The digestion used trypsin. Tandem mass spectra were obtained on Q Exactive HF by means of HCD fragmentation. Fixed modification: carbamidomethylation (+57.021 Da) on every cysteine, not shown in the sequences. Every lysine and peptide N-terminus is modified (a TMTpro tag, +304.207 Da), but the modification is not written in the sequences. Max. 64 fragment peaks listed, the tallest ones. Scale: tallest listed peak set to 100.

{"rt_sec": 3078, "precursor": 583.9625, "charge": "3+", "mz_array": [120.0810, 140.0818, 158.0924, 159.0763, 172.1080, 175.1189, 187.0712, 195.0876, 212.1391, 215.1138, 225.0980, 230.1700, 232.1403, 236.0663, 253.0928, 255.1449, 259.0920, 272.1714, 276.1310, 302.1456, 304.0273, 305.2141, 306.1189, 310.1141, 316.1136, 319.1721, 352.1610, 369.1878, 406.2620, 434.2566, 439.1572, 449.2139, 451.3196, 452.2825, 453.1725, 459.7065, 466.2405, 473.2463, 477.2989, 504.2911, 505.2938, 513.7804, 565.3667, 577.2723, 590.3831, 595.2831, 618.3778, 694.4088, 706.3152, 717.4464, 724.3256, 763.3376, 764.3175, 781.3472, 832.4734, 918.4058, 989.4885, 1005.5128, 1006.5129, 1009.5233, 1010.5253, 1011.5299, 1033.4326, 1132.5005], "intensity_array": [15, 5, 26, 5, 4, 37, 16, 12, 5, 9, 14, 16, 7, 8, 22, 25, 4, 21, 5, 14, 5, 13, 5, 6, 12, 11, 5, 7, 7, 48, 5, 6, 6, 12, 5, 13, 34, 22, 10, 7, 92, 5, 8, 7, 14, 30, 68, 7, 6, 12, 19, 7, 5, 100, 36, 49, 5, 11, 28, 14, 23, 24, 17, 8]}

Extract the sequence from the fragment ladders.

Since the precursor at m/z 583.9625 has charge 3+, its neutral mass is 1748.866 Da.

The y ions, taken from the C-terminus, build up from water plus a proton (19.018):
y1 175.1189: +156.1011 = R
y2 232.1403: +57.0214 = G
y3 319.1721: +87.0318 = S
y4 466.2405: +147.0684 = F
y5 595.2831: +129.0426 = E
y6 724.3256: +129.0425 = E
y7 781.3472: +57.0216 = G
y8 918.4058: +137.0586 = H
y9 1033.4326: +115.0268 = D
y10 1132.5005: +99.0679 = V
From the final y ion to the full peptide (MH+): 617.37 = a gap that this step does not resolve

b series, reading in from the N-terminus, initial value a proton (1.007):
b1 434.2566: +433.2493 = E with the terminal +304.21
b2 505.2938: +71.0372 = A
b3 618.3778: +113.0840 = L/I
b4 717.4464: +99.0686 = V
b5 832.4734: +115.0270 = D

This spectrum was matched to EALVDHGEEFSGR, which has a computed mass of 1748.865 Da. The masses do not tell L from I, so that choice is not read from the ladders.

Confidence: confident, 99%
Peaks accounted for: 175.1189 y1, 232.1403 y2, 319.1721 y3, 466.2405 y4, 595.2831 y5, 724.3256 y6, 781.3472 y7, 918.4058 y8, 459.7065 y8(2+), 1033.4326 y9, 1132.5005 y10, 434.2566 b1, 505.2938 b2, 618.3778 b3, 717.4464 b4, 832.4734 b5, 513.7804 b7(2+), 158.0924 y1-NH3, 215.1138 y2-NH3, 302.1456 y3-NH3, 449.2139 y4-NH3, 577.2723 y5-H2O, 706.3152 y6-H2O, 763.3376 y7-H2O, 764.3175 y7-NH3, 406.2620 a1, 477.2989 a2, 590.3831 a3, 159.0763 int(GE-CO), 187.0712 int(GE), 195.0876 int(HG), 225.0980 int(DH-CO), 253.0928 int(DH), 259.0920 int(EE), 310.1141 int(DHG), 316.1136 int(GEE), 352.1610 int(VDH), 439.1572 int(DHGE), 453.1725 int(HGEE), 120.0810 F immonium, 305.2141 whole tag